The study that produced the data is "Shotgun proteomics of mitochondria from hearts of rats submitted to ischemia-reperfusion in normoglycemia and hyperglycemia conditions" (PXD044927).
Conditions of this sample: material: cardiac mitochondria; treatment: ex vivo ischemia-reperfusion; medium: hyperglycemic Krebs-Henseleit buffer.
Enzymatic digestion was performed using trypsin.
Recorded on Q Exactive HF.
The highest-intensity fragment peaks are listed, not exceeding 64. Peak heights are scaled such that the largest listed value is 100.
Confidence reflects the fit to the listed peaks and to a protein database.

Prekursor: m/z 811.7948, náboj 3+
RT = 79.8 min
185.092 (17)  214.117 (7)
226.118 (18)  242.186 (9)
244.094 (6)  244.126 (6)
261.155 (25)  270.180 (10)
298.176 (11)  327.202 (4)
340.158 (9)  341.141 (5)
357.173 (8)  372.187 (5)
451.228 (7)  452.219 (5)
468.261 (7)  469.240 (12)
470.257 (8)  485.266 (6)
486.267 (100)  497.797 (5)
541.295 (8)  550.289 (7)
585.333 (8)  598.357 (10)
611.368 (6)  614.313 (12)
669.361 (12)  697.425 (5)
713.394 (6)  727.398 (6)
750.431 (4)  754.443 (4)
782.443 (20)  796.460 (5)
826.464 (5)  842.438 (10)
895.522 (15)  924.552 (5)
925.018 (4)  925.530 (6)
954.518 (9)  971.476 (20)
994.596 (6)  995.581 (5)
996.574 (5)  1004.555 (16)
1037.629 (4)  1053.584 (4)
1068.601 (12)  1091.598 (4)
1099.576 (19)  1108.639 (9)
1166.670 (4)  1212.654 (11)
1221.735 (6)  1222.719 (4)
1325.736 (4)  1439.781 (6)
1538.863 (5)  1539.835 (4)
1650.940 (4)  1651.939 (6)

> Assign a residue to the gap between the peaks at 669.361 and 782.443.
The spacing comes out at 113.082. That corresponds to leucine or isoleucine (L/I), residue mass 113.084.

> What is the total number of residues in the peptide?
Peptide length = 21 residues.

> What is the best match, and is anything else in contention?
1. [Acetyl]-AALKDQLIVNLLKEEQVPQNK (99%)

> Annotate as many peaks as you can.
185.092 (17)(b2)  214.117 (7)(VN internal)
226.118 (18)(PQ internal)  242.186 (9)(LK internal)
244.094 (6)(DQ internal)  244.126 (6)(y2-NH3)
261.155 (25)(y2)  270.180 (10)(a3)
298.176 (11)(b3)  327.202 (4)(IVN internal)
340.158 (9)(PQN internal)  341.141 (5)(unknown)
357.173 (8)(DQL internal)  372.187 (5)(y3-NH3)
451.228 (7)(unknown)  452.219 (5)(unknown)
468.261 (7)(unknown)  469.240 (12)(y4-NH3)
470.257 (8)(DQLI internal)  485.266 (6)(unknown)
486.267 (100)(y4)  497.797 (5)(b9²⁺)
541.295 (8)(b5)  550.289 (7)(y9²⁺)
585.333 (8)(y5)  598.357 (10)(unknown)
611.368 (6)(b11²⁺)  614.313 (12)(unknown)
669.361 (12)(b6)  697.425 (5)(unknown)
713.394 (6)(y6)  727.398 (6)(unknown)
750.431 (4)(y19³⁺)  754.443 (4)(a7)
782.443 (20)(b7)  796.460 (5)(b14²⁺)
826.464 (5)(y14²⁺)  842.438 (10)(y7)
895.522 (15)(b8)  924.552 (5)(unknown)
925.018 (4)(b16²⁺)  925.530 (6)(unknown)
954.518 (9)(unknown)  971.476 (20)(y8)
994.596 (6)(b9)  995.581 (5)(unknown)
996.574 (5)(unknown)  1004.555 (16)(y17²⁺)
1037.629 (4)(unknown)  1053.584 (4)(unknown)
1068.601 (12)(y18²⁺)  1091.598 (4)(b10-NH3)
1099.576 (19)(y9)  1108.639 (9)(b10)
1166.670 (4)(unknown)  1212.654 (11)(y10)
1221.735 (6)(b11)  1222.719 (4)(unknown)
1325.736 (4)(y11)  1439.781 (6)(y12)
1538.863 (5)(y13)  1539.835 (4)(unknown)
1650.940 (4)(unknown)  1651.939 (6)(y14)